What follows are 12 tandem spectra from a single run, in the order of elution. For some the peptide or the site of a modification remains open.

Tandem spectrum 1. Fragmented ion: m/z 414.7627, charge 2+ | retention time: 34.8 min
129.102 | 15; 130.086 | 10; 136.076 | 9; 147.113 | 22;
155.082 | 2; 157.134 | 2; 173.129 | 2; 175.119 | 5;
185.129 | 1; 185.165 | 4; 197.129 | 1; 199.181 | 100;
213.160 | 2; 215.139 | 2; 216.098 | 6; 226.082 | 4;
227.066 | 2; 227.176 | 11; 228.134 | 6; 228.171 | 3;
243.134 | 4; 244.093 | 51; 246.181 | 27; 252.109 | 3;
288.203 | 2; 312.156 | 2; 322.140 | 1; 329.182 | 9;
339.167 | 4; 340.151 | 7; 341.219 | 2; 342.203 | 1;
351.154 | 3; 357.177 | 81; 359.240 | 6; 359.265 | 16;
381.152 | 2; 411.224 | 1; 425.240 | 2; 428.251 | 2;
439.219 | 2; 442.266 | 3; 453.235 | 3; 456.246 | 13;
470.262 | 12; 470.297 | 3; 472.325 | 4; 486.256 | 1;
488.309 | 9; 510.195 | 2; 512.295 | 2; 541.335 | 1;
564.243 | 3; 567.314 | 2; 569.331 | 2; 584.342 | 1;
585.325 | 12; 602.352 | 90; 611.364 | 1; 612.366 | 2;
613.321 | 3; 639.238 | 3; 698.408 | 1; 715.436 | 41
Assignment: LINELVK, probability 0.99
Molecular formula: C38H69N9O11
Matched peaks:
m/z 129.102: y1-H2O
m/z 130.086: y1-NH3
m/z 147.113: y1
m/z 185.165: internal LV-CO
m/z 199.181: a2
m/z 213.160: internal LV
m/z 215.139: internal EL-CO
m/z 216.098: internal NE-CO
m/z 226.082: internal NE-H2O
m/z 227.176: b2
m/z 228.134: internal IN
m/z 228.171: y2-H2O
m/z 243.134: internal EL
m/z 244.093: internal NE
m/z 246.181: y2
m/z 339.167: internal INE-H2O
m/z 341.219: b3
m/z 342.203: internal ELV
m/z 357.177: internal INE
m/z 359.265: y3
m/z 442.266: a4
m/z 453.235: b4-NH3
m/z 456.246: internal NELV
m/z 470.262: b4
m/z 470.297: y4-H2O
m/z 488.309: y4
m/z 584.342: y5-H2O
m/z 585.325: y5-NH3
m/z 602.352: y5
m/z 698.408: y6-NH3
m/z 715.436: y6

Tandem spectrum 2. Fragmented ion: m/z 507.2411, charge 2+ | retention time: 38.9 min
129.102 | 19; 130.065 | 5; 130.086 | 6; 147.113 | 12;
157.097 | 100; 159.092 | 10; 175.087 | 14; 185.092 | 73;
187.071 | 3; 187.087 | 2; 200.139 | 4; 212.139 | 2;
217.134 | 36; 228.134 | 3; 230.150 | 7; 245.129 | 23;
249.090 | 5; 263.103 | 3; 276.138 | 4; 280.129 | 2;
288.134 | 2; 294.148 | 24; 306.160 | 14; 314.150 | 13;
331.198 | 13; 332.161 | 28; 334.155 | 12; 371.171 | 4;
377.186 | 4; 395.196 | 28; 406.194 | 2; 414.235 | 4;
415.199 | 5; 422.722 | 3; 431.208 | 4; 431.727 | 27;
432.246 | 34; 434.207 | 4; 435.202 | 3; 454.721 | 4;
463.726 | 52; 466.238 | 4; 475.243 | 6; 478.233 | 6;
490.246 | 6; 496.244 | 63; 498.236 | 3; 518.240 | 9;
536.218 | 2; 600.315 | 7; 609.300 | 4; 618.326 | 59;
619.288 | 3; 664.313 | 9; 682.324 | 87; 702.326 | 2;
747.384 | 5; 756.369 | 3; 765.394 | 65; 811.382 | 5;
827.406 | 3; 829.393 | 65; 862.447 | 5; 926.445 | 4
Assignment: SPFWTTM(ox)K, probability 0.99
Molecular formula: C47H68N10O13S
Matched peaks:
m/z 129.102: y1-H2O
m/z 130.086: y1-NH3
m/z 147.113: y1
m/z 157.097: a2
m/z 159.092: imm(W)
m/z 185.092: b2
m/z 217.134: internal PF-CO
m/z 230.150: y2-CH4SO
m/z 245.129: internal PF
m/z 249.090: internal TM(ox)
m/z 276.138: y2-H2O
m/z 288.134: internal WT
m/z 294.148: y2
m/z 306.160: internal FW-CO
m/z 314.150: b3-H2O
m/z 331.198: y3-CH4SO
m/z 332.161: b3
m/z 334.155: internal FW
m/z 377.186: y3-H2O
m/z 395.196: y3
m/z 406.194: y6-H2O^2
m/z 415.199: y6^2
m/z 431.208: internal PFW
m/z 431.727: y7-CH4SO^2
m/z 432.246: y4-CH4SO
m/z 435.202: internal FWT
m/z 454.721: y7-H2O^2
m/z 463.726: y7^2
m/z 475.243: parent-CH4SO^2
m/z 478.233: y4-H2O
m/z 490.246: a4
m/z 496.244: y4
m/z 498.236: parent-H2O^2
m/z 518.240: b4
m/z 536.218: internal WTTM(ox)
m/z 618.326: y5-CH4SO
m/z 619.288: b5
m/z 664.313: y5-H2O
m/z 682.324: y5
m/z 702.326: b6-H2O
m/z 765.394: y6-CH4SO
m/z 811.382: y6-H2O
m/z 829.393: y6
m/z 862.447: y7-CH4SO
m/z 926.445: y7

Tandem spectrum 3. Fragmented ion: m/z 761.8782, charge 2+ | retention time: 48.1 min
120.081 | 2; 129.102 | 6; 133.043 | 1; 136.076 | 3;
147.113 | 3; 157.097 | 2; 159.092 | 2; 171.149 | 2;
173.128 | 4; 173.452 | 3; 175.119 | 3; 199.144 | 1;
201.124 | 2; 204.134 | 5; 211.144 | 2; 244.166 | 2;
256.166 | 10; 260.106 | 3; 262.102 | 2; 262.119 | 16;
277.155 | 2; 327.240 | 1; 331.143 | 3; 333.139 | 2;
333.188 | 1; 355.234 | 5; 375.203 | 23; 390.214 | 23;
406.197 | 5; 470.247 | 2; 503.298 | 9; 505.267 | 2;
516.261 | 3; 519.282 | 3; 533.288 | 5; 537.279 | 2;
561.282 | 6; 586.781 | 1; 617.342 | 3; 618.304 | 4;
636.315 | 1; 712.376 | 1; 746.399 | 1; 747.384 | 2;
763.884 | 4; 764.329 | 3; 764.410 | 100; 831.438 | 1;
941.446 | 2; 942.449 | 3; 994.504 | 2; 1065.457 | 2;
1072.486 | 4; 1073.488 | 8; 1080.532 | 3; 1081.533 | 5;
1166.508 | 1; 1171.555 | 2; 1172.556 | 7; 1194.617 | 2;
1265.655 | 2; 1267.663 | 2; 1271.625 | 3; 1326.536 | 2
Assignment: MQAISYAHEVFAR, probability 0.90
Molecular formula: C68H103N19O19S
Matched peaks:
m/z 120.081: imm(F)
m/z 136.076: imm(Y)
m/z 175.119: y1
m/z 260.106: b2
m/z 331.143: b3

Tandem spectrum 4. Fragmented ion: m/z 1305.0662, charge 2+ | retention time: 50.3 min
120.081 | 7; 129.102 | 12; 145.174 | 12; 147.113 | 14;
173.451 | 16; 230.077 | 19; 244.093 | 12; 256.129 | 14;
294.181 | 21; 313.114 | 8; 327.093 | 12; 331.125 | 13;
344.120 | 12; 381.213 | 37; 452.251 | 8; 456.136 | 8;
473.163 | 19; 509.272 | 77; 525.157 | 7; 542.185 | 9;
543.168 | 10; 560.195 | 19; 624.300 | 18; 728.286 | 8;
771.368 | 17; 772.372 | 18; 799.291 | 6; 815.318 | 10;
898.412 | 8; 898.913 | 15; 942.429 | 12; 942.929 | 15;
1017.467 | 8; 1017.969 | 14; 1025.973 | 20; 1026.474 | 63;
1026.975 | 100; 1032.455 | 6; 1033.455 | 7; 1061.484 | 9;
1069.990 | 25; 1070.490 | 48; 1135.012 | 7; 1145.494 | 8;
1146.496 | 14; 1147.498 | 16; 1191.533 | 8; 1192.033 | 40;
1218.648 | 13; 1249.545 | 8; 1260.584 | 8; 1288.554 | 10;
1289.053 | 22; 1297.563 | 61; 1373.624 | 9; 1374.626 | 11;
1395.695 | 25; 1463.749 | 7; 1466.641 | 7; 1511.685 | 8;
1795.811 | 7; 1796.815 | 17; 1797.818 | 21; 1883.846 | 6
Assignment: NDNESPASPTSHNINMEFDGASFK, probability 0.99
Molecular formula: C109H161N31O42S
Matched peaks:
m/z 120.081: imm(F)
m/z 129.102: y1-H2O
m/z 147.113: y1
m/z 230.077: b2
m/z 244.093: internal DGA
m/z 256.129: internal SPA
m/z 294.181: y2
m/z 313.114: internal NES-H2O
m/z 327.093: b3-NH3
m/z 331.125: internal NES
m/z 344.120: b3
m/z 381.213: y3
m/z 452.251: y4
m/z 456.136: b4-NH3
m/z 473.163: b4
m/z 509.272: y5
m/z 542.185: b5-H2O
m/z 543.168: b5-NH3
m/z 560.195: b5
m/z 624.300: y6
m/z 728.286: b7
m/z 771.368: y7
m/z 815.318: b8
m/z 1145.494: y10

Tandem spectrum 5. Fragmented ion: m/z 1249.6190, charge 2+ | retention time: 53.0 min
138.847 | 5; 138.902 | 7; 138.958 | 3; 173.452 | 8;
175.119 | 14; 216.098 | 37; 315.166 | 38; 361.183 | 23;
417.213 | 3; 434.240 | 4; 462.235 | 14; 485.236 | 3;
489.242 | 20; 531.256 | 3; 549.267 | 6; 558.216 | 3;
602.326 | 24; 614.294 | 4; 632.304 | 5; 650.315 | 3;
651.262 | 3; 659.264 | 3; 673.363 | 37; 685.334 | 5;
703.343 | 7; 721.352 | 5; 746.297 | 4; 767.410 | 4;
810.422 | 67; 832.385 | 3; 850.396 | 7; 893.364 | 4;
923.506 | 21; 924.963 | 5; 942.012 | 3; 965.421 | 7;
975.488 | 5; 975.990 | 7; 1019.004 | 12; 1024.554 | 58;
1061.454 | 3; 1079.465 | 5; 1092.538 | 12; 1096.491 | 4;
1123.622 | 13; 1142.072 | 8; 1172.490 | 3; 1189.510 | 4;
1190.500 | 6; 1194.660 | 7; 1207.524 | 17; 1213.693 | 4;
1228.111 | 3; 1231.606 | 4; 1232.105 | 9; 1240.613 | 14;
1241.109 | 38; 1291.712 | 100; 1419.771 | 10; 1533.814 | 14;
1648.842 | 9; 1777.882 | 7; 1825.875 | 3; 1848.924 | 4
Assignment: SQVFSTAEDNQPAVTIHALQGER, probability 0.99
Molecular formula: C106H168N32O38
Matched peaks:
m/z 175.119: y1
m/z 216.098: b2
m/z 315.166: b3
m/z 361.183: y3
m/z 434.240: a4
m/z 462.235: b4
m/z 489.242: y4
m/z 531.256: b5-H2O
m/z 549.267: b5
m/z 602.326: y5
m/z 632.304: b6-H2O
m/z 650.315: b6
m/z 673.363: y6
m/z 703.343: b7-H2O
m/z 721.352: b7
m/z 767.410: y14^2
m/z 810.422: y7
m/z 832.385: b8-H2O
m/z 850.396: b8
m/z 923.506: y8
m/z 924.963: y17^2
m/z 965.421: b9
m/z 975.488: y18^2
m/z 975.990: y18^2 M+1
m/z 1019.004: y19^2
m/z 1024.554: y9
m/z 1061.454: b10-H2O
m/z 1079.465: b10
m/z 1092.538: y20^2
m/z 1123.622: y10
m/z 1142.072: y21^2
m/z 1189.510: b11-H2O
m/z 1190.500: b11-NH3
m/z 1194.660: y11
m/z 1207.524: b11
m/z 1240.613: parent-H2O^2
m/z 1241.109: parent-NH3^2
m/z 1291.712: y12
m/z 1419.771: y13
m/z 1533.814: y14
m/z 1648.842: y15
m/z 1777.882: y16
m/z 1825.875: b17
m/z 1848.924: y17

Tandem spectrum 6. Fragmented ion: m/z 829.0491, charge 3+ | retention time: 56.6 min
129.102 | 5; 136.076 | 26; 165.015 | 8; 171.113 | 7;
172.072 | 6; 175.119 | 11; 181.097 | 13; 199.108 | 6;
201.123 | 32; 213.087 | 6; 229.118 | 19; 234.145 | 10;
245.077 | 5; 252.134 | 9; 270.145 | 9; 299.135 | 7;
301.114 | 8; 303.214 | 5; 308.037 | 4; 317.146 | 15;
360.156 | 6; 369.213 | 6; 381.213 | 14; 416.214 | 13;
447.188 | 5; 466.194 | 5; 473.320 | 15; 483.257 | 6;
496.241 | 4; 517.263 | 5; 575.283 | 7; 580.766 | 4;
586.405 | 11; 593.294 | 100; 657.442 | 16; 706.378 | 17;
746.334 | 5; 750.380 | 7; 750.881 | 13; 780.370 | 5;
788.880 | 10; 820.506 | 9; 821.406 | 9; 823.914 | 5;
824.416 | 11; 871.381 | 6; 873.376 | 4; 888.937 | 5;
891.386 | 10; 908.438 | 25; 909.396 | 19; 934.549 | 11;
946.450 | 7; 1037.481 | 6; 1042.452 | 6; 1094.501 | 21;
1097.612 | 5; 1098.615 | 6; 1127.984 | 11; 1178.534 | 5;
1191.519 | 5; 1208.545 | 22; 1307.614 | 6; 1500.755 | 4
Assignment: TSQVTGDGYPTAVNGESDIPDFSK, probability 0.99
Molecular formula: C106H161N27O42
Matched peaks:
m/z 129.102: y1-H2O
m/z 136.076: imm(Y)
m/z 171.113: internal AV
m/z 172.072: internal NG
m/z 181.097: internal PT-H2O
m/z 199.108: internal PT
m/z 201.123: internal VT
m/z 213.087: internal PD
m/z 229.118: internal DI
m/z 234.145: y2
m/z 252.134: internal PTA-H2O
m/z 270.145: internal PTA
m/z 299.135: b3-H2O
m/z 301.114: internal NGE
m/z 317.146: b3
m/z 360.156: internal PDF
m/z 369.213: internal PTAV
m/z 381.213: y3
m/z 416.214: b4
m/z 447.188: internal PDFS
m/z 483.257: internal PTAVN
m/z 496.241: y4
m/z 517.263: b5
m/z 575.283: y5-H2O
m/z 593.294: y5
m/z 706.378: y6
m/z 746.334: b8
m/z 780.370: y15-NH3^2
m/z 788.880: y15^2
m/z 821.406: y7
m/z 891.386: b9-H2O
m/z 908.438: y8
m/z 909.396: b9
m/z 1037.481: y9
m/z 1094.501: y10
m/z 1178.534: b12
m/z 1191.519: y11-NH3
m/z 1208.545: y11
m/z 1307.614: y12

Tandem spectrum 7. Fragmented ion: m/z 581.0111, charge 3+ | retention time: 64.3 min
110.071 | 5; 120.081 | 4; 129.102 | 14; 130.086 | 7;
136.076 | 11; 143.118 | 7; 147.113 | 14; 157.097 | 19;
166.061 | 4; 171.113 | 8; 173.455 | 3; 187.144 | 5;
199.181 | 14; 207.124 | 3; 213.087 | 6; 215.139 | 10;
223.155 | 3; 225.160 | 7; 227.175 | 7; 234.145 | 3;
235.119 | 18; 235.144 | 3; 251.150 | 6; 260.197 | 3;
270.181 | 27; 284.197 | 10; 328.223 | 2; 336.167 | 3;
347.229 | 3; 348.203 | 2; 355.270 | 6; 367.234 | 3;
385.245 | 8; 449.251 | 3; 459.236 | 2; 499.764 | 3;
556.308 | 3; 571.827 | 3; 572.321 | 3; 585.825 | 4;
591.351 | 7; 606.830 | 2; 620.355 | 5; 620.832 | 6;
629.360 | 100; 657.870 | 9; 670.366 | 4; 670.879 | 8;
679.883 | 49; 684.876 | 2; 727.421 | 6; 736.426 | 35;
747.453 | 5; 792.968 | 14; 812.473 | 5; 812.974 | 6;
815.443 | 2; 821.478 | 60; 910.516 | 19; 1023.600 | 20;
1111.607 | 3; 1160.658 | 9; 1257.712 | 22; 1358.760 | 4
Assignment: VGLITPHLYRPFSIK, probability 0.99
Molecular formula: C84H133N21O19
Matched peaks:
m/z 110.071: imm(H)
m/z 120.081: imm(F)
m/z 129.102: a2
m/z 130.086: y1-NH3
m/z 136.076: imm(Y)
m/z 143.118: internal GL-CO
m/z 147.113: y1
m/z 157.097: b2
m/z 171.113: internal GL
m/z 187.144: internal IT-CO
m/z 199.181: internal LI-CO
m/z 207.124: internal PH-CO
m/z 215.139: internal IT
m/z 223.155: internal HL-CO
m/z 227.175: internal LI
m/z 235.119: internal PH
m/z 251.150: internal HL
m/z 260.197: y2
m/z 270.181: b3
m/z 284.197: internal GLI
m/z 328.223: internal LIT
m/z 336.167: internal TPH
m/z 347.229: y3
m/z 348.203: internal PHL
m/z 385.245: internal GLIT
m/z 449.251: internal ITPH
m/z 571.827: y9-H2O^2
m/z 572.321: y9-NH3^2
m/z 591.351: y5
m/z 620.355: y10-H2O^2
m/z 629.360: y10^2
m/z 670.879: y11-H2O^2
m/z 679.883: y11^2
m/z 727.421: y12-H2O^2
m/z 736.426: y12^2
m/z 747.453: y6
m/z 792.968: y13^2
m/z 812.473: y14-H2O^2
m/z 812.974: y14-H2O^2 M+1
m/z 821.478: y14^2
m/z 910.516: y7
m/z 1023.600: y8
m/z 1160.658: y9
m/z 1257.712: y10
m/z 1358.760: y11

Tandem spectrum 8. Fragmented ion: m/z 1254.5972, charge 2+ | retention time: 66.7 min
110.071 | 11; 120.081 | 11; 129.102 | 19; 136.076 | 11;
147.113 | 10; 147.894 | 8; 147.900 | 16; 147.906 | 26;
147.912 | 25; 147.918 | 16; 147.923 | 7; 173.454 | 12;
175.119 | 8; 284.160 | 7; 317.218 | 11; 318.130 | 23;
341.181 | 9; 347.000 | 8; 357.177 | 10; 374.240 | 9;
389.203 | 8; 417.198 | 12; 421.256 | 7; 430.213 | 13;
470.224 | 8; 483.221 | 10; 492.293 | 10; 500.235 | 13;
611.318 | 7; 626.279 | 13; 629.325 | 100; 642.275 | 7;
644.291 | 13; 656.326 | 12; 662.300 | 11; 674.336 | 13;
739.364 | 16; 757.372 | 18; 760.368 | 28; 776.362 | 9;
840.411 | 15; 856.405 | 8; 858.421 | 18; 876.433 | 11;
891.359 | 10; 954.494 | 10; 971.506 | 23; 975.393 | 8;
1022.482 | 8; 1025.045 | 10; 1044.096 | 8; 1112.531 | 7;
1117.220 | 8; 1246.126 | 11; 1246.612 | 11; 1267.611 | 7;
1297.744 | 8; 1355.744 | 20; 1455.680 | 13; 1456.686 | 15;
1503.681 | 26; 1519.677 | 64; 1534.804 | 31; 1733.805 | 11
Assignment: TTDVTGSITLPEGTEM(ox)VMPGDNVK, probability 0.75 / TTDVTGSITLPEGTEMVM(ox)PGDNVK, probability 0.15
The peaks do not settle the modification site.
Matched peaks (first sequence):
m/z 129.102: y1-H2O
m/z 147.113: y1
m/z 318.130: b3
m/z 389.203: a4
m/z 417.198: b4
m/z 483.221: internal PGDNV
m/z 500.235: b5-H2O
m/z 611.318: y6-H2O
m/z 629.325: y6
m/z 644.291: b7-H2O
m/z 662.300: b7
m/z 757.372: b8-H2O
m/z 760.368: y7
m/z 858.421: b9-H2O
m/z 876.433: b9
m/z 971.506: b10-H2O
m/z 1455.680: y14-CH4SO
m/z 1456.686: y14-CH4SO M+1
m/z 1519.677: y14
m/z 1733.805: y16
Probable second peptide in the scan: AIVHAGMGNGNPFPLTQDALADAVK (2+), giving y3 317.218, b4 421.256, b5 492.293, b11 1022.482

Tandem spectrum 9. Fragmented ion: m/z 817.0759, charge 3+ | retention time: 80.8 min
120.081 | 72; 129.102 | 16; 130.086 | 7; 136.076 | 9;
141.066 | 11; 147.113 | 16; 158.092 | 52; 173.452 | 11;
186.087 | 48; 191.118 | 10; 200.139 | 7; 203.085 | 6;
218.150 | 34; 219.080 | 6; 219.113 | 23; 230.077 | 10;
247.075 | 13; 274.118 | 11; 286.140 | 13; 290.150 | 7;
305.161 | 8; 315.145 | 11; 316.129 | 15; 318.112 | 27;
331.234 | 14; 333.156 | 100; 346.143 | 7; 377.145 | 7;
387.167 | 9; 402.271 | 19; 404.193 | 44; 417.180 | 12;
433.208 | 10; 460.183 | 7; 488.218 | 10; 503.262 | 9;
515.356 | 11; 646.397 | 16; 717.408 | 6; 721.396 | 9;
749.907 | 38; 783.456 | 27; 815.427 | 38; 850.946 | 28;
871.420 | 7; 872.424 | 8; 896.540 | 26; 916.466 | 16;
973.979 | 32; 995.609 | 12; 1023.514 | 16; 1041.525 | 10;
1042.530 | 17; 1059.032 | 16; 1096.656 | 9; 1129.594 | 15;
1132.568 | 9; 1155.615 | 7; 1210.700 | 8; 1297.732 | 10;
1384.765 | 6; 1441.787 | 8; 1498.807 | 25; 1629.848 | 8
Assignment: NAFAVDMAMGGSSNTVLHMLAIAK, probability 0.99
Molecular formula: C105H173N29O32S3
Matched peaks:
m/z 120.081: imm(F)
m/z 129.102: y1-H2O
m/z 130.086: y1-NH3
m/z 147.113: y1
m/z 158.092: a2
m/z 186.087: b2
m/z 191.118: internal AF-CO
m/z 200.139: y2-H2O
m/z 203.085: internal MA
m/z 218.150: y2
m/z 219.080: internal DM-CO
m/z 219.113: internal AF
m/z 247.075: internal DM
m/z 286.140: internal AVD
m/z 290.150: internal AFA
m/z 305.161: a3
m/z 315.145: b3-H2O
m/z 316.129: b3-NH3
m/z 318.112: internal DMA
m/z 331.234: y3
m/z 333.156: b3
m/z 346.143: internal VDM
m/z 387.167: b4-NH3
m/z 402.271: y4
m/z 404.193: b4
m/z 417.180: internal AVDM
m/z 433.208: internal FAVD
m/z 503.262: b5
m/z 515.356: y5
m/z 646.397: y6
m/z 721.396: y14^2
m/z 749.907: y15^2
m/z 783.456: y7
m/z 815.427: y16^2
m/z 850.946: y17^2
m/z 896.540: y8
m/z 916.466: y18^2
m/z 973.979: y19^2
m/z 995.609: y9
m/z 1023.514: y20^2
m/z 1059.032: y21^2
m/z 1096.656: y10
m/z 1132.568: y22^2
m/z 1210.700: y11
m/z 1297.732: y12
m/z 1384.765: y13
m/z 1441.787: y14
m/z 1498.807: y15
m/z 1629.848: y16

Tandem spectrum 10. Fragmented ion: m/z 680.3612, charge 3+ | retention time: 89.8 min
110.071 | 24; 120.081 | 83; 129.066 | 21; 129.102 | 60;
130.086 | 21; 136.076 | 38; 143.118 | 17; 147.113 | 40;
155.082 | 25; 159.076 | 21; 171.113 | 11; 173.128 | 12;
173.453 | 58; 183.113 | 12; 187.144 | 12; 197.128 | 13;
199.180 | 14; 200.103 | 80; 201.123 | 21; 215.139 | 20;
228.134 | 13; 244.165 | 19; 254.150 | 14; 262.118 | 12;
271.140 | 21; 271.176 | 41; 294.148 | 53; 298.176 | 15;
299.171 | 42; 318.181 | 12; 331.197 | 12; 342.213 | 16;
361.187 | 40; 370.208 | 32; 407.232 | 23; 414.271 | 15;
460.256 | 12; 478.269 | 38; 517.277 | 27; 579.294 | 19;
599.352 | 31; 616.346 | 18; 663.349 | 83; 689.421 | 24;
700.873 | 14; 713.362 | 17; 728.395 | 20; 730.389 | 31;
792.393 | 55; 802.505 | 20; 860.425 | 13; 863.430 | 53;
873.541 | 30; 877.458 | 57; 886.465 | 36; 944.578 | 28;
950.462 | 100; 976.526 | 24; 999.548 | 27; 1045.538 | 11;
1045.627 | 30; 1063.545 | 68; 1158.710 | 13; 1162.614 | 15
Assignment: AGAVAFVNFVLSAEGQAIM(ox)K, probability 0.99
Molecular formula: C92H147N23O27S
Matched peaks:
m/z 120.081: imm(F)
m/z 129.066: b2
m/z 129.102: y1-H2O
m/z 130.086: y1-NH3
m/z 143.118: internal AV-CO
m/z 147.113: y1
m/z 159.076: internal SA
m/z 171.113: internal AV
m/z 173.128: internal LS-CO
m/z 183.113: internal LS-H2O
m/z 200.103: b3
m/z 201.123: internal LS
m/z 228.134: internal GAV
m/z 262.118: internal NF
m/z 271.176: a4
m/z 294.148: y2
m/z 299.171: b4
m/z 318.181: internal VAF
m/z 342.213: a5
m/z 361.187: internal FVN
m/z 370.208: b5
m/z 407.232: y3
m/z 414.271: y4-CH4SO
m/z 460.256: y4-H2O
m/z 478.269: y4
m/z 517.277: b6
m/z 599.352: y6-CH4SO
m/z 616.346: b7
m/z 663.349: y6
m/z 713.362: b8-NH3
m/z 728.395: y7-CH4SO
m/z 730.389: b8
m/z 792.393: y7
m/z 860.425: b9-NH3
m/z 863.430: y8
m/z 877.458: b9
m/z 886.465: y9-CH4SO
m/z 950.462: y9
m/z 976.526: b10
m/z 999.548: y10-CH4SO
m/z 1045.538: y10-H2O
m/z 1063.545: y10
m/z 1162.614: y11

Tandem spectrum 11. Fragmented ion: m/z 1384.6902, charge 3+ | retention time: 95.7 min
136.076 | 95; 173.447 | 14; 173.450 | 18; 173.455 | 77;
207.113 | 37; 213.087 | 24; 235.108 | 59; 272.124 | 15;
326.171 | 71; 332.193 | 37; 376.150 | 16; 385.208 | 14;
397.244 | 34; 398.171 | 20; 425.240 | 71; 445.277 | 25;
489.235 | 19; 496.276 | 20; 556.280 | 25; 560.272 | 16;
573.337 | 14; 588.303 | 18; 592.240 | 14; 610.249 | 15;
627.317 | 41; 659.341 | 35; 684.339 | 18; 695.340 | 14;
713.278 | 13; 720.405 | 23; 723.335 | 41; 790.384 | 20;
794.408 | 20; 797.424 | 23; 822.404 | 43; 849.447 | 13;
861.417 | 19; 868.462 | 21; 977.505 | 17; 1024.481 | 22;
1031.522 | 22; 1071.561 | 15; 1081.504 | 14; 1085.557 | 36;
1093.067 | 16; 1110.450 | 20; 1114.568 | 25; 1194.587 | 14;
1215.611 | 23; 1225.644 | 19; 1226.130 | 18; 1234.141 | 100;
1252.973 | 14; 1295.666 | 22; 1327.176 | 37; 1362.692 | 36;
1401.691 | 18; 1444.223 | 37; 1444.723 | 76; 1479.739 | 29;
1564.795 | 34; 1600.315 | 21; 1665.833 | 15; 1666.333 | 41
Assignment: AYYPDLVMAGLAYAGEPSVTGGLGVANLWTHQEFQINAK, probability 0.99
Molecular formula: C190H283N47O56S
Matched peaks:
m/z 136.076: imm(Y)
m/z 207.113: a2
m/z 213.087: internal PD
m/z 235.108: b2
m/z 326.171: internal PDL
m/z 332.193: y3
m/z 376.150: internal YPD
m/z 385.208: internal PSVT
m/z 398.171: b3
m/z 425.240: internal PDLV
m/z 445.277: y4
m/z 489.235: internal YPDL
m/z 556.280: internal PDLVM
m/z 573.337: y5
m/z 592.240: b5-H2O
m/z 610.249: b5
m/z 627.317: internal PDLVMA
m/z 695.340: a6
m/z 720.405: y6
m/z 723.335: b6
m/z 794.408: a7
m/z 822.404: b7
m/z 849.447: y7
m/z 977.505: y8
m/z 1024.481: b9
m/z 1081.504: b10
m/z 1114.568: y9
m/z 1194.587: b11
m/z 1215.611: y10
m/z 1234.141: y23^2
m/z 1327.176: y25^2
m/z 1362.692: y26^2
m/z 1401.691: y11
m/z 1444.223: y27^2
m/z 1444.723: y27^2 M+1
m/z 1479.739: y28^2
m/z 1564.795: y30^2
m/z 1600.315: y31^2
m/z 1665.833: y32^2
m/z 1666.333: y32^2 M+1

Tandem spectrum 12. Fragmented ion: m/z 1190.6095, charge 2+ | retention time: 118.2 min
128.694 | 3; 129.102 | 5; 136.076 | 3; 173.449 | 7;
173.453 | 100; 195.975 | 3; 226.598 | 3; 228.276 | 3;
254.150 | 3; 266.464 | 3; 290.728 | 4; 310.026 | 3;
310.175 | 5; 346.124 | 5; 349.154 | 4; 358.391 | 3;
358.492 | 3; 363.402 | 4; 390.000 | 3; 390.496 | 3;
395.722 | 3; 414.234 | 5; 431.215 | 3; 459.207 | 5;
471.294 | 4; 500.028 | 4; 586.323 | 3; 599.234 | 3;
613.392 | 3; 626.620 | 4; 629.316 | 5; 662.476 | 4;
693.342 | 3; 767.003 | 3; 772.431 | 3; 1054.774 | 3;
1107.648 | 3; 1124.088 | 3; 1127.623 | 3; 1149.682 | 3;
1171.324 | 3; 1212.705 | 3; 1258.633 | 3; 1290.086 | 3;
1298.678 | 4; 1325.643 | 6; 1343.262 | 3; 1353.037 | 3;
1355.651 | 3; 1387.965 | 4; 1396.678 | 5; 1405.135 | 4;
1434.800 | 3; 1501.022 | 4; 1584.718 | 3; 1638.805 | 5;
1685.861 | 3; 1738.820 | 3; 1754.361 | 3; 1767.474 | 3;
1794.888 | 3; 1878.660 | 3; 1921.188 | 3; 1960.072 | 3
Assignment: ETDLLGLLEAGQYDYLYIYK, probability 0.90
Molecular formula: C112H166N22O35
Matched peaks:
m/z 129.102: y1-H2O
m/z 136.076: imm(Y)
m/z 310.175: y2
m/z 346.124: b3
m/z 431.215: a4
m/z 459.207: b4
m/z 586.323: y4
m/z 629.316: b6
m/z 1325.643: y10
m/z 1396.678: y11
m/z 1638.805: y13
m/z 1794.888: b16

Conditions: The study's record names Sulfurospirillum multivorans and Sulfurospirillum cavolei NBRC 109482. Recorded for this sample: material: cells; extract: crude extract, short SDS gel cleanup. The digestion used trypsin. These are HCD spectra acquired on Orbitrap Fusion.